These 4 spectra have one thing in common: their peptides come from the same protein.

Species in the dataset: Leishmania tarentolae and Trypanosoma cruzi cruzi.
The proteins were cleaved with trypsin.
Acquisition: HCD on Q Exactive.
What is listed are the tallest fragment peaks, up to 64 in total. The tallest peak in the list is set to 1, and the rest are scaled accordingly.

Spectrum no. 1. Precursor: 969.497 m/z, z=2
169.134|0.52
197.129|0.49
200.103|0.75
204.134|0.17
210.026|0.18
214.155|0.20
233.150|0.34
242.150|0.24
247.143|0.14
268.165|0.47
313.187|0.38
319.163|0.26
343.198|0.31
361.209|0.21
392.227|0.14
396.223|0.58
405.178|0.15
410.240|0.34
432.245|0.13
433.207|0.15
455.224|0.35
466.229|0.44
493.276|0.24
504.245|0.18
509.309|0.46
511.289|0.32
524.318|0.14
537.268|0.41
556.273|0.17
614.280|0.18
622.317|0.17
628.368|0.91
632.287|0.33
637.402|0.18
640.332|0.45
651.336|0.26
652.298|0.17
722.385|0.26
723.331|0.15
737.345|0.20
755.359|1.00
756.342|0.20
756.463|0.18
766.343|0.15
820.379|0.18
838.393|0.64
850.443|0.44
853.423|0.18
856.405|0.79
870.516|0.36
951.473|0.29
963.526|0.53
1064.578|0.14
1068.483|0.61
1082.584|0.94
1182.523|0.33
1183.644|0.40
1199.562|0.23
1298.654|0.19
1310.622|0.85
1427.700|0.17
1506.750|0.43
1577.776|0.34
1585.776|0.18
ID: [-17.0265]-QIKGTEDTPDNKPVAQIT (99%)
Fragment annotation:
169.134|0.52 = ?
197.129|0.49 = a2
200.103|0.75 = int(AQ)
204.134|0.17 = ?
210.026|0.18 = ?
214.155|0.20 = int(QI-28)
233.150|0.34 = y2
242.150|0.24 = int(QI)
247.143|0.14 = ?
268.165|0.47 = int(PVA)
313.187|0.38 = int(AQI)
319.163|0.26 = ?
343.198|0.31 = y3-18
361.209|0.21 = y3
392.227|0.14 = b4-18
396.223|0.58 = int(PVAQ)
405.178|0.15 = ?
410.240|0.34 = b4
432.245|0.13 = y4
433.207|0.15 = ?
455.224|0.35 = int(PDNK)
466.229|0.44 = ?
493.276|0.24 = y9^2+
504.245|0.18 = ?
509.309|0.46 = int(PVAQI)
511.289|0.32 = b5
524.318|0.14 = ?
537.268|0.41 = ?
556.273|0.17 = ?
614.280|0.18 = ?
622.317|0.17 = b6-18
628.368|0.91 = y6
632.287|0.33 = ?
637.402|0.18 = ?
640.332|0.45 = b6
651.336|0.26 = ?
652.298|0.17 = ?
722.385|0.26 = ?
723.331|0.15 = ?
737.345|0.20 = b7-18
755.359|1.00 = b7
756.342|0.20 = ?
756.463|0.18 = y7
766.343|0.15 = ?
820.379|0.18 = ?
838.393|0.64 = b8-18
850.443|0.44 = ?
853.423|0.18 = b16^2+
856.405|0.79 = b8
870.516|0.36 = y8
951.473|0.29 = ?
963.526|0.53 = ?
1064.578|0.14 = y10-18
1068.483|0.61 = b10
1082.584|0.94 = y10
1182.523|0.33 = b11
1183.644|0.40 = y11
1199.562|0.23 = ?
1298.654|0.19 = y12
1310.622|0.85 = b12
1427.700|0.17 = y13
1506.750|0.43 = b14
1577.776|0.34 = b15
1585.776|0.18 = y15

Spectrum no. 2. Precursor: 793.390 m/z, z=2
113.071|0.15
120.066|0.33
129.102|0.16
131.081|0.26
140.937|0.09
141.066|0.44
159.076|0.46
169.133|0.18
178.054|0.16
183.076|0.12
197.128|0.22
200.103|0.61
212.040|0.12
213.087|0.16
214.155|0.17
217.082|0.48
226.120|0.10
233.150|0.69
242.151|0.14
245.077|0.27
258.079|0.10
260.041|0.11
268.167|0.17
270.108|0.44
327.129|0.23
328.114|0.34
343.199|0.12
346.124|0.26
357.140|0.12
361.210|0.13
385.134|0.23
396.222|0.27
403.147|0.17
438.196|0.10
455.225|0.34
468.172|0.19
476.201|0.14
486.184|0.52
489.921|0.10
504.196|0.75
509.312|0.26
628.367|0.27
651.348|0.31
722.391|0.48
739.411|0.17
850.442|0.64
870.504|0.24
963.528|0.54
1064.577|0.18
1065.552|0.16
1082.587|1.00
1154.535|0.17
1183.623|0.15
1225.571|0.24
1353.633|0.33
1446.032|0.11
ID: GTEDTPDNKPVAQIT (99%)
Fragment annotation:
113.071|0.15 = ?
120.066|0.33 = y1
129.102|0.16 = ?
131.081|0.26 = a2
140.937|0.09 = ?
141.066|0.44 = b2-18
159.076|0.46 = b2
169.133|0.18 = int(PV-28)
178.054|0.16 = ?
183.076|0.12 = ?
197.128|0.22 = int(PV)
200.103|0.61 = int(AQ)
212.040|0.12 = ?
213.087|0.16 = int(PD)
214.155|0.17 = int(QI-28)
217.082|0.48 = int(DT)
226.120|0.10 = ?
233.150|0.69 = y2
242.151|0.14 = int(QI)
245.077|0.27 = int(ED)
258.079|0.10 = ?
260.041|0.11 = ?
268.167|0.17 = int(PVA)
270.108|0.44 = b3-18
327.129|0.23 = int(PDN)
328.114|0.34 = int(TED-18)
343.199|0.12 = y3-18
346.124|0.26 = int(TED)
357.140|0.12 = ?
361.210|0.13 = y3
385.134|0.23 = b4-18
396.222|0.27 = int(PVAQ)
403.147|0.17 = b4
438.196|0.10 = ?
455.225|0.34 = int(PDNK)
468.172|0.19 = ?
476.201|0.14 = a5
486.184|0.52 = b5-18
489.921|0.10 = ?
504.196|0.75 = b5
509.312|0.26 = int(PVAQI)
628.367|0.27 = y6
651.348|0.31 = int(PDNKPV)
722.391|0.48 = ?
739.411|0.17 = ?
850.442|0.64 = ?
870.504|0.24 = y8
963.528|0.54 = ?
1064.577|0.18 = y10-18
1065.552|0.16 = y10-17
1082.587|1.00 = y10
1154.535|0.17 = b11
1183.623|0.15 = y11
1225.571|0.24 = b12
1353.633|0.33 = b13
1446.032|0.11 = ?

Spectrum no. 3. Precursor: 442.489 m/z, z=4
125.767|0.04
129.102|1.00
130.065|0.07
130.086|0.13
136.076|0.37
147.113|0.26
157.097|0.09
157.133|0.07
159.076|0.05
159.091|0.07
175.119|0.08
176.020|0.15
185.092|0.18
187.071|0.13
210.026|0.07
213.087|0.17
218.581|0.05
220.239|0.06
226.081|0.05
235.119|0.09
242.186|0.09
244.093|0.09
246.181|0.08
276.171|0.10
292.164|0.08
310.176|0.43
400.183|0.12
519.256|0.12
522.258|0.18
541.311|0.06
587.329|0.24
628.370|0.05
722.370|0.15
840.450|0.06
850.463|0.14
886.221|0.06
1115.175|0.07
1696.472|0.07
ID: FKNEVGEIKSLPDYK (99%)
Fragment annotation:
125.767|0.04 = ?
129.102|1.00 = y1-18
130.065|0.07 = ?
130.086|0.13 = y1-17
136.076|0.37 = Y immonium
147.113|0.26 = y1
157.097|0.09 = ?
157.133|0.07 = ?
159.076|0.05 = ?
159.091|0.07 = ?
175.119|0.08 = ?
176.020|0.15 = ?
185.092|0.18 = ?
187.071|0.13 = ?
210.026|0.07 = ?
213.087|0.17 = ?
218.581|0.05 = ?
220.239|0.06 = ?
226.081|0.05 = ?
235.119|0.09 = ?
242.186|0.09 = ?
244.093|0.09 = ?
246.181|0.08 = ?
276.171|0.10 = b2
292.164|0.08 = y2-18
310.176|0.43 = y2
400.183|0.12 = int(NEVG)
519.256|0.12 = b4
522.258|0.18 = y4
541.311|0.06 = ?
587.329|0.24 = ?
628.370|0.05 = ?
722.370|0.15 = y6
840.450|0.06 = ?
850.463|0.14 = y7
886.221|0.06 = ?
1115.175|0.07 = ?
1696.472|0.07 = ?

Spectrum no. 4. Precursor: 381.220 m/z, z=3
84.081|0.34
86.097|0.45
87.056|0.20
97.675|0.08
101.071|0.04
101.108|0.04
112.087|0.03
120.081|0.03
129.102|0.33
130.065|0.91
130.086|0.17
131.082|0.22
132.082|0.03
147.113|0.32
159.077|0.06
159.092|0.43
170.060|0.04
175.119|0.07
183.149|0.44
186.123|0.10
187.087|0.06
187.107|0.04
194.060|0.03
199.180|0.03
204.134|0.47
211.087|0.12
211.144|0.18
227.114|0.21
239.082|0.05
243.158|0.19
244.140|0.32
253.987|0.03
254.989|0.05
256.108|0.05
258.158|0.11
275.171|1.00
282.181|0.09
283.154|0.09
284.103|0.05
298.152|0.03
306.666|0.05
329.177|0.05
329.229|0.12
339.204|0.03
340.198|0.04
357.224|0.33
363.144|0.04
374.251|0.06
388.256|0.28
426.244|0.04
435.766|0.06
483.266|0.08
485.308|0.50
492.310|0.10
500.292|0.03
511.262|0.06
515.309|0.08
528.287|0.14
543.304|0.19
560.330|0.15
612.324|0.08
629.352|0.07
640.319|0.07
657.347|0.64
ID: SRIWNPIAGK (99%)
Fragment annotation:
84.081|0.34 = K-17 immonium
86.097|0.45 = L/I immonium
87.056|0.20 = N immonium
97.675|0.08 = ?
101.071|0.04 = ?
101.108|0.04 = K immonium
112.087|0.03 = R-17 immonium
120.081|0.03 = ?
129.102|0.33 = y1-18
130.065|0.91 = ?
130.086|0.17 = y1-17
131.082|0.22 = ?
132.082|0.03 = ?
147.113|0.32 = y1
159.077|0.06 = ?
159.092|0.43 = W immonium
170.060|0.04 = ?
175.119|0.07 = ?
183.149|0.44 = int(PI-28)
186.123|0.10 = y2-18
187.087|0.06 = ?
187.107|0.04 = y2-17
194.060|0.03 = ?
199.180|0.03 = ?
204.134|0.47 = y2
211.087|0.12 = ?
211.144|0.18 = int(PI)
227.114|0.21 = b2-17
239.082|0.05 = ?
243.158|0.19 = y5^2+
244.140|0.32 = b2
253.987|0.03 = ?
254.989|0.05 = ?
256.108|0.05 = ?
258.158|0.11 = ?
275.171|1.00 = y3
282.181|0.09 = int(PIA)
283.154|0.09 = ?
284.103|0.05 = ?
298.152|0.03 = ?
306.666|0.05 = ?
329.177|0.05 = b5^2+
329.229|0.12 = a3
339.204|0.03 = int(PIAG)
340.198|0.04 = b3-17
357.224|0.33 = b3
363.144|0.04 = ?
374.251|0.06 = ?
388.256|0.28 = y4
426.244|0.04 = ?
435.766|0.06 = ?
483.266|0.08 = ?
485.308|0.50 = y5
492.310|0.10 = ?
500.292|0.03 = ?
511.262|0.06 = ?
515.309|0.08 = a4
528.287|0.14 = ?
543.304|0.19 = b4
560.330|0.15 = ?
612.324|0.08 = ?
629.352|0.07 = a5
640.319|0.07 = b5-17
657.347|0.64 = b5

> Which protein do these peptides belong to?
Large ribosomal subunit protein uL23m (LtaPh_2509400, A0A640KI00, Leishmania tarentolae).

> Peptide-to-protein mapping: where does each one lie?
SRIWNPIAGK (103-112), FKNEVGEIKSLPDYK (209-223), QIKGTEDTPDNKPVAQIT (239-256), GTEDTPDNKPVAQIT (242-256).

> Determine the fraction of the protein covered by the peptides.
43 of 256 residues; coverage 17%.